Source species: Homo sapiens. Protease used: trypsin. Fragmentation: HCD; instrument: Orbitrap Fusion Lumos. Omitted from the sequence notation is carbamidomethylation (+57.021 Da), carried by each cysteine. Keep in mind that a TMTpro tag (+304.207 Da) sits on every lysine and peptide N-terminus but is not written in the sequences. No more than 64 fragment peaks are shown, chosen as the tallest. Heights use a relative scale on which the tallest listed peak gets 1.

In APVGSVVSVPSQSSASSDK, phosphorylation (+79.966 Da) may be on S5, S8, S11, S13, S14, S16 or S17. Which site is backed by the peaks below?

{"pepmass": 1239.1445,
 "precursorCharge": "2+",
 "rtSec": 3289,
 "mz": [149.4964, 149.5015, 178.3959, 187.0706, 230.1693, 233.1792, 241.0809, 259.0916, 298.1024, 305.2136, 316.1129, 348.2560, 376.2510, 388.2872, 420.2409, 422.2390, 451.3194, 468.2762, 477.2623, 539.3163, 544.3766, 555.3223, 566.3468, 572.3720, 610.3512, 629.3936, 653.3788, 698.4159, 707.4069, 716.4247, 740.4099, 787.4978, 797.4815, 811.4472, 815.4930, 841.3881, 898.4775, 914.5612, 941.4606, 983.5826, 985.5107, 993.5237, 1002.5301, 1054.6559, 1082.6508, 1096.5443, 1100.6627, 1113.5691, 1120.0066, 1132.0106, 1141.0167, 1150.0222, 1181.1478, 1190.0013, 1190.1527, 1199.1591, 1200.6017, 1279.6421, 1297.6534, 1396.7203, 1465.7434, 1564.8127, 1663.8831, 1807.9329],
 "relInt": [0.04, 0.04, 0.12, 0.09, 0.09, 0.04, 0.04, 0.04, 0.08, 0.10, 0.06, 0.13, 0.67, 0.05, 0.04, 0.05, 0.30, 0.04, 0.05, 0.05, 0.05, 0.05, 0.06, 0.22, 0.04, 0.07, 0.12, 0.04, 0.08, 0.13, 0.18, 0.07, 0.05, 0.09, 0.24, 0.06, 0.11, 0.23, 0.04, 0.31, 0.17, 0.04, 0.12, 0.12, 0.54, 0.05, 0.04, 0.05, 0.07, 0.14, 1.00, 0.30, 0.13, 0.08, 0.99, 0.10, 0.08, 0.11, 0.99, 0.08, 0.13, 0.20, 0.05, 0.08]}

The site is S8: APVGSVVS(ph)VPSQSSASSDK. The evidence from b5+ at 716.4247, b6+ at 815.4930 and b7+ at 914.5612 fits S8 and not S5. Localization to S8 is in line with y9+ at 1200.6017, y10+ at 1297.6534 and y11+ at 1396.7203; localization to S11 is not. The site that agrees with y7+ at 985.5107, y10+ at 1297.6534 and y11+ at 1396.7203 is S8 and not S13.

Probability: 99%
Annotation: 451.3194: y1+, 566.3468: y2+, 653.3788: y3+, 740.4099: y4+, 811.4472: y5+, 898.4775: y6+, 985.5107: y7+, 1113.5691: y8+, 1200.6017: y9+, 1297.6534: y10+, 1396.7203: y11+, 376.2510: b1+, 572.3720: b3+, 629.3936: b4+, 716.4247: b5+, 815.4930: b6+, 914.5612: b7+, 1096.5443: y8-NH3+, 1279.6421: y10-H2O+, 1465.7434: y12-H3PO4+, 1564.8127: y13-H3PO4+, 1663.8831: y14-H3PO4+, 1807.9329: y16-H3PO4+, 1002.5301: y18-H3PO4++, 698.4159: b5-H2O+, 797.4815: b6-H2O+, 983.5826: b8-H3PO4+, 1082.6508: b9-H3PO4+, 348.2560: a1+, 544.3766: a3+, 787.4978: a6+, 1190.1527: precursor-H3PO4++, 539.3163: internal PVGSVV, 305.2136: whole tag